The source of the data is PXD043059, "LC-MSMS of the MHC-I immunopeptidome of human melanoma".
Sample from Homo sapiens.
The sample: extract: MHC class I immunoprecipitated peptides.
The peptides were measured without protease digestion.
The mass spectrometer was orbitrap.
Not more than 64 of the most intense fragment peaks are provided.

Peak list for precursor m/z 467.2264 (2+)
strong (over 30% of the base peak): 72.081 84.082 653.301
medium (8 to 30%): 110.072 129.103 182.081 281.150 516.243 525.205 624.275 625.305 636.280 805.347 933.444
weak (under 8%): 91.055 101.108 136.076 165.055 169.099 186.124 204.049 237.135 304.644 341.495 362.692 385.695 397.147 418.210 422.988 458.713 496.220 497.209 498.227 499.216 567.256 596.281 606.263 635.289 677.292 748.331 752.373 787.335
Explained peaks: 182.081 y1+ +Y; 281.150 y2+ +V; 418.210 y3+ +H; 677.292 y6+ +SGD; 748.331 y7+ +A; 805.347 y8+ +G; 186.124 b2+ +KG; 516.243 b6+; 653.301 b7+ +H; 752.373 b8+ +V; 787.335 y8-H2O+; 169.099 b2-NH3+; 498.227 b6-H2O+; 499.216 b6-NH3+; 635.289 b7-H2O+; 636.280 b7-NH3+; 101.108 a1+; 625.305 a7+; 458.713 precursor-NH3++; 933.444 precursor+; 237.135 HV internal; 397.147 SGDH internal; 72.081 immonium V; 84.082 immonium K-NH3; 110.072 immonium H; 136.076 immonium Y
Peptide matches:
#1 KGASGDHVY - firm, 99%
Modifications: none
Molecular formula: C40H60N12O14
Precursor error: +3.3 ppm
Matched intensity: 84%
Backbone bonds with an ion: 6 of 8
Protein match: GPI ethanolamine phosphate transferase 1 (PIGN, O95427)
Location: 147-155
Taxon: Homo sapiens
Neutral mass: 932.438 Da
Order not fixed by the main ion series: S4-D6